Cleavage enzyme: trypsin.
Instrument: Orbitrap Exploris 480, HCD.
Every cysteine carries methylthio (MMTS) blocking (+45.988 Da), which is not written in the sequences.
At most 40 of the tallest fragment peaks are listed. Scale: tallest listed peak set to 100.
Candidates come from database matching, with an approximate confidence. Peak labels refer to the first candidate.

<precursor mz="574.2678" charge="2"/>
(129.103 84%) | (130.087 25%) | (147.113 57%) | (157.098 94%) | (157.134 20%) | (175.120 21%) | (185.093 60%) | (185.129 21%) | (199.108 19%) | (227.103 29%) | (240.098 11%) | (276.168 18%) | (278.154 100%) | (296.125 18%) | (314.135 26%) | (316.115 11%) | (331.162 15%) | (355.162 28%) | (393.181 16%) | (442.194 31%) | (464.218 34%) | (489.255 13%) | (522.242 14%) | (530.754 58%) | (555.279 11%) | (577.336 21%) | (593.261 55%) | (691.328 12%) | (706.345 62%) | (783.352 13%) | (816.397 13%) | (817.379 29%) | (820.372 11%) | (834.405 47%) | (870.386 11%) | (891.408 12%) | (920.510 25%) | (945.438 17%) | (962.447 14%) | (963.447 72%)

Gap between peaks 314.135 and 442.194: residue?
A residue mass of 128.059, that of glutamine (Q), matches the observed gap of 128.059.

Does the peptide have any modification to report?
Nope.

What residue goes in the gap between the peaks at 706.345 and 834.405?
Peak-to-peak difference 128.060; matches glutamine (Q), residue mass 128.059.

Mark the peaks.
y1 +K	147.113
y2 +M	278.154
y3 +D	393.181
y4 +A	464.218
y5 +E	593.261
y6 +I	706.345
y7 +Q	834.405
y8 +E	963.447
y9++ +P	530.754
b2 +SP	185.093
b3 +E	314.135
b4 +Q	442.194
b5 +I	555.279
b8 +EAD	870.386
y1-H2O	129.103
y1-NH3	130.087
y7-H2O	816.397
y7-NH3	817.379
y8-H2O	945.438
y9-NH3++	522.242
b3-H2O	296.125
a2	157.098
PE-CO internal	199.108
PE internal	227.103
EAD internal	316.115
PEQ internal	355.162

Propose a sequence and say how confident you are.
SPEQIEADMK [high]

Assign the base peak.
The signal at m/z 278.154 corresponds to y2, namely the last 2 residues (MK), charge 1+.

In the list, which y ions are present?
y1, y2, y3, y4, y5, y6, y7, y8 and y9.